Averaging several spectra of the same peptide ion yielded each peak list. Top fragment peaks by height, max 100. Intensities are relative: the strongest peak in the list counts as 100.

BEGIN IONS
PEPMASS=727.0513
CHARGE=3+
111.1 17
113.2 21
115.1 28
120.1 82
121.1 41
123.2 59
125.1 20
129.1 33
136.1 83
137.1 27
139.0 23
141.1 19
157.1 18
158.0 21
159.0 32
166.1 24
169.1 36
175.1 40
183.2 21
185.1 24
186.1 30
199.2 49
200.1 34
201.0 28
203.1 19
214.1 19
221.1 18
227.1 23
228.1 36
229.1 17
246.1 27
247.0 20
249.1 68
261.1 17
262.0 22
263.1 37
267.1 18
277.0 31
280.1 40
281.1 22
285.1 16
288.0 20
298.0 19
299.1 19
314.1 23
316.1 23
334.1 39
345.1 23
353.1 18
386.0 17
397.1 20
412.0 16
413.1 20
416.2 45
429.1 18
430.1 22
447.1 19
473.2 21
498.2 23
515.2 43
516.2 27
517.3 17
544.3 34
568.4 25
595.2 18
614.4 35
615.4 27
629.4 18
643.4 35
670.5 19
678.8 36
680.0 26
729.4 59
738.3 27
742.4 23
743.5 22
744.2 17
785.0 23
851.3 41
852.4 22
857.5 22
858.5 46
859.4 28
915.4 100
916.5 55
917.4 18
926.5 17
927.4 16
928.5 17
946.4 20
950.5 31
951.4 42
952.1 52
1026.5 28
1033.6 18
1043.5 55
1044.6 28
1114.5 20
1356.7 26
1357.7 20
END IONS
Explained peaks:
- 120.1: imm(F)
- 136.1: imm(Y)
- 157.1: y1-H2O
- 158.0: y1-NH3
- 175.1: y1
- 203.1: b3²⁺
- 214.1: a2
- 288.0: y2
- 345.1: y3
- 416.2: y4
- 498.2: y5-NH3
- 515.2: y5
- 568.4: b10²⁺
- 614.4: y6
- 729.4: y7
- 738.3: b6
- 851.3: b7
- 852.4: b7 13C
- 858.5: y8
- 915.4: y9
- 916.5: y9 13C
- 946.4: b18²⁺
- 950.5: b8
- 1026.5: y19²⁺ or y10-H2O
Possible sequences:
* KLYGEFLVNAQ[+0.9840]GEDVVAGIR (prob. 55%)
* KLYGEFLVN[+0.9840]AQGEDVVAGIR (prob. 45%)
Too few site-determining ions to place the modification firmly.

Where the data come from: Species of origin: Zea mays. Peptides were fragmented with HCD. Fragments were measured at unit resolution, so match them within 0.5 m/z.